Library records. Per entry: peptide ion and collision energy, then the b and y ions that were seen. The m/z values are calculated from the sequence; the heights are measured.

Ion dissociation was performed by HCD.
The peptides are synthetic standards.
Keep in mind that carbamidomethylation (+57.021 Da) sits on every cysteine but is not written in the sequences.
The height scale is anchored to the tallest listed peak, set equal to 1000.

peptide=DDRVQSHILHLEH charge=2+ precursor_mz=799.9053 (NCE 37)
[
156.08 ... 1000 <y1>
1064.55 ... 251 <b9>
419.69 ... 203 <b7²⁺>
838.38 ... 192 <b7>
285.12 ... 162 <y2>
951.46 ... 160 <b8>
601.31 ... 151 <b10²⁺>
476.24 ... 135 <b8²⁺>
398.20 ... 129 <y3>
532.78 ... 103 <b9²⁺>
535.26 ... 99 <y4>
1201.61 ... 58 <b10>
614.29 ... 54 <b5>
722.37 ... 52 <b12²⁺>
648.35 ... 41 <y5>
701.32 ... 35 <b6>
387.16 ... 28 <b3>
657.85 ... 26 <b11²⁺>
]

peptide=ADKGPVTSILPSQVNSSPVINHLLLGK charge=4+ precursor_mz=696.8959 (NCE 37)
[
1103.69 ... 1000 <y10>
869.47 ... 876 <b9>
756.39 ... 860 <b8>
204.13 ... 760 <y2>
317.22 ... 593 <y3>
552.35 ... 577 <y10²⁺>
794.49 ... 537 <y7>
907.57 ... 449 <y8>
430.30 ... 396 <y4>
982.56 ... 370 <b10>
568.31 ... 367 <b6>
1391.80 ... 348 <y13>
902.01 ... 335 <y17²⁺>
680.45 ... 324 <y6>
1190.73 ... 304 <y11>
669.36 ... 282 <b7>
543.39 ... 248 <y5>
1277.76 ... 226 <y12>
595.87 ... 199 <y11²⁺>
315.17 ... 197 <b3>
147.11 ... 197 <y1>
601.68 ... 176 <y17³⁺>
696.40 ... 141 <y13²⁺>
853.48 ... 136 <y16²⁺>
1006.64 ... 133 <y9>
1490.87 ... 119 <y14>
745.94 ... 113 <y14²⁺>
378.70 ... 113 <b8²⁺>
540.31 ... 110 <b11²⁺>
540.31 ... 110 <y15³⁺>
372.19 ... 105 <b4>
639.37 ... 101 <y18³⁺>
639.38 ... 101 <y12²⁺>
454.29 ... 56 <y8²⁺>
187.07 ... 53 <b2>
823.46 ... 53 <b24³⁺>
809.97 ... 44 <y15²⁺>
435.24 ... 43 <b9²⁺>
397.75 ... 43 <y7²⁺>
503.82 ... 37 <y9²⁺>
340.73 ... 31 <y6²⁺>
284.66 ... 30 <b6²⁺>
335.18 ... 29 <b7²⁺>
1294.70 ... 25 <b13>
1166.64 ... 23 <b12>
491.78 ... 22 <b10²⁺>
]